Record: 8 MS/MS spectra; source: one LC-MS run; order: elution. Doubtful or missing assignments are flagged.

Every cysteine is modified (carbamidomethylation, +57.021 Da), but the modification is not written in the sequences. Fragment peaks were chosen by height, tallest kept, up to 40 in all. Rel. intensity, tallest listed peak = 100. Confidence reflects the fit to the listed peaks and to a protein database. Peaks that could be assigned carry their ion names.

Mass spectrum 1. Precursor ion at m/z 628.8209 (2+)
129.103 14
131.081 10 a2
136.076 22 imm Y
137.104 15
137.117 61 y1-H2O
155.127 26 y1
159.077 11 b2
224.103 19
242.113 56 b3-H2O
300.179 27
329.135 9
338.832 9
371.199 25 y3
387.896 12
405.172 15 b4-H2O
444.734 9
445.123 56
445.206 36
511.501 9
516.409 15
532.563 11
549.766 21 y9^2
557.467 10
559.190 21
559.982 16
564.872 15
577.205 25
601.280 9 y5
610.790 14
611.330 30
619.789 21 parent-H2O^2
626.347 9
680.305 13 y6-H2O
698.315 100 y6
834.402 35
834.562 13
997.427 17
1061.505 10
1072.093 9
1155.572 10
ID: GTTYK(+8.01)PTESEK(+8.01)
Probability: 85%
Alternatives: anything else (prob. 15%)
Modified residues: a heavy SILAC label on K5 and a heavy SILAC label on K11
Matched intensity: 45%
Observed mass: 1255.627 Da

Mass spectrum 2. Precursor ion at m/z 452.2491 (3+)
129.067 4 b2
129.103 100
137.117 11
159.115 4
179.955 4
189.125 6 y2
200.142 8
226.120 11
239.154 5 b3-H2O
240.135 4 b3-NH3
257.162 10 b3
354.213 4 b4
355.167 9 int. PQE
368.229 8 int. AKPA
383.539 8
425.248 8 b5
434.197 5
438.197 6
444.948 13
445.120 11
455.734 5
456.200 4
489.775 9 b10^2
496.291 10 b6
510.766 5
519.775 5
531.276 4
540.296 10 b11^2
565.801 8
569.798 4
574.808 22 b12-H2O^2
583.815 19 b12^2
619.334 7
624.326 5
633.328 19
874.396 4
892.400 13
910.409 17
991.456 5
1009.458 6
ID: GAKPAAKPQETSVA
Probability: 99%
Modified residues: none
Matched intensity: 30%
Observed mass: 1353.725 Da

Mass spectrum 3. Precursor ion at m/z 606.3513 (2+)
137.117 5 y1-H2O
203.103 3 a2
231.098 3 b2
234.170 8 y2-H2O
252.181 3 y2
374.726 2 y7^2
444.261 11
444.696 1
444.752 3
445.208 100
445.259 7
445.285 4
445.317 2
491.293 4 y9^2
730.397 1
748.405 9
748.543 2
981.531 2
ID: TEPK(+8.01)PVAQTPK(+8.01)
Probability: 80%
Alternatives: anything else (prob. 20%)
Observed mass: 1210.688 Da

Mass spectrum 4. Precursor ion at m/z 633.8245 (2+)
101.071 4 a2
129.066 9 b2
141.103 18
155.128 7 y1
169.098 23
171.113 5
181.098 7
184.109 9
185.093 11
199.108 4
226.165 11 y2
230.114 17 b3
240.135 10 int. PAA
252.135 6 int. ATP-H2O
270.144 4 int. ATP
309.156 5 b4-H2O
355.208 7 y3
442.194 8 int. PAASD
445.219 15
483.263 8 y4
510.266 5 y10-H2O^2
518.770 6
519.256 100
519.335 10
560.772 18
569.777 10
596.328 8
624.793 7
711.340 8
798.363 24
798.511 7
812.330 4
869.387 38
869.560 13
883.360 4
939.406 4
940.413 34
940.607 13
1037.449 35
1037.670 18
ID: GATPAASDIQEAK(+8.01)
Probability: 99%
Modified residues: a heavy SILAC label on K13
Matched intensity: 18%
Observed mass: 1265.634 Da

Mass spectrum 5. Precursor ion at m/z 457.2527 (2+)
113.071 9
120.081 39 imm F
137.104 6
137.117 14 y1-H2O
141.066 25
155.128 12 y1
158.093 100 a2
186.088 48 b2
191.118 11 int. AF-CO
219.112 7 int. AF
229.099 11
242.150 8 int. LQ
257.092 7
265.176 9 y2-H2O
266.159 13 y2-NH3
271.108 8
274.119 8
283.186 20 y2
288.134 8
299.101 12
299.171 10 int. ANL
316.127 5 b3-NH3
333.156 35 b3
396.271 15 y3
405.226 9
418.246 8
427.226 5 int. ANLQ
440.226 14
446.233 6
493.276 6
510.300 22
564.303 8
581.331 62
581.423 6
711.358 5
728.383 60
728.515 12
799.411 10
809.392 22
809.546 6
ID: NAFANLQK(+8.01)
Probability: 99%
Modified residues: a heavy SILAC label on K8
Matched intensity: 50%
Observed mass: 912.491 Da

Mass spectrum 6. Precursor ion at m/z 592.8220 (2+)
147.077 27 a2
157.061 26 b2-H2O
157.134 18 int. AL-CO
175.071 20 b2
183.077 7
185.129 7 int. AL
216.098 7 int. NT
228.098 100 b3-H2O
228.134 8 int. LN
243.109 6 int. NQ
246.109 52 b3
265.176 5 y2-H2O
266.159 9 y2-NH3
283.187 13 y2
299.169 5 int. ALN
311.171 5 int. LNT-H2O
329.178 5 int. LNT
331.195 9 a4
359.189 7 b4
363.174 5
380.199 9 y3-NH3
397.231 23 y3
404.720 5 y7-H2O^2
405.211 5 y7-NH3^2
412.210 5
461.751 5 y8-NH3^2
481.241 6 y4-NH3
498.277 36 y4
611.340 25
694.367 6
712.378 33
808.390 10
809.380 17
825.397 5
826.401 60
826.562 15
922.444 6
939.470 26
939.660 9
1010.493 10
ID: SSALNTLTNQK(+8.01)
Probability: 99%
Modified residues: a heavy SILAC label on K11
Matched intensity: 64%
Observed mass: 1183.629 Da

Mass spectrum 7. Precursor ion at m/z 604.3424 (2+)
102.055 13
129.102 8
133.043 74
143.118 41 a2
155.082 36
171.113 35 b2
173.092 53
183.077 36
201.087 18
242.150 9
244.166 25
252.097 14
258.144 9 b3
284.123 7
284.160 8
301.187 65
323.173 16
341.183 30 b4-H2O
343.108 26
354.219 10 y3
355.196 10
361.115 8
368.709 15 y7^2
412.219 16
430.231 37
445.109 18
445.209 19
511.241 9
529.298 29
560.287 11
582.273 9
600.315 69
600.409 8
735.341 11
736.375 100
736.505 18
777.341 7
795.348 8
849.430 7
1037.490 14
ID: AVSTLPADVQAK(+8.01)
Probability: 75%
Alternatives: anything else (prob. 25%)
Observed mass: 1206.670 Da

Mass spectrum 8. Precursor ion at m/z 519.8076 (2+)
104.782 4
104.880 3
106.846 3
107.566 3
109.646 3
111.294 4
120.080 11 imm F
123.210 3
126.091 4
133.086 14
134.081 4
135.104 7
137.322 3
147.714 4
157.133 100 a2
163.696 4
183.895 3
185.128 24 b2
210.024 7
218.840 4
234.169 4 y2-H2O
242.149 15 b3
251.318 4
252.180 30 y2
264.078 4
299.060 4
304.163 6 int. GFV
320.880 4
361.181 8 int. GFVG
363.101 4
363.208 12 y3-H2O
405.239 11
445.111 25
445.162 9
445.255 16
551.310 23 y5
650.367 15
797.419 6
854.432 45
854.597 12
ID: AIGFVGIEPK(+8.01)
Probability: 70%
Alternatives: anything else (prob. 30%)
Observed mass: 1037.601 Da

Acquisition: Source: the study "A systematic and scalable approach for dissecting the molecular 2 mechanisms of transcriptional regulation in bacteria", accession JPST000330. Sample organism: Escherichia coli. The study combines massively parallel reporter assays, DNA affinity chromatography with SILAC mass spectrometry, and information-theoretic modelling to dissect bacterial promoters in Escherichia coli. Promoter DNA regions, such as those of dgoR and purT, are used as baits to identify the transcription factors that bind them, with scrambled DNA as a control. SILAC-labelled E. coli lysates were enriched for proteins binding immobilised promoter DNA versus scrambled DNA, digested and analysed by LC-MS/MS on an LTQ Orbitrap Elite. Digest: trypsin. Measured on LTQ Orbitrap Elite (HCD).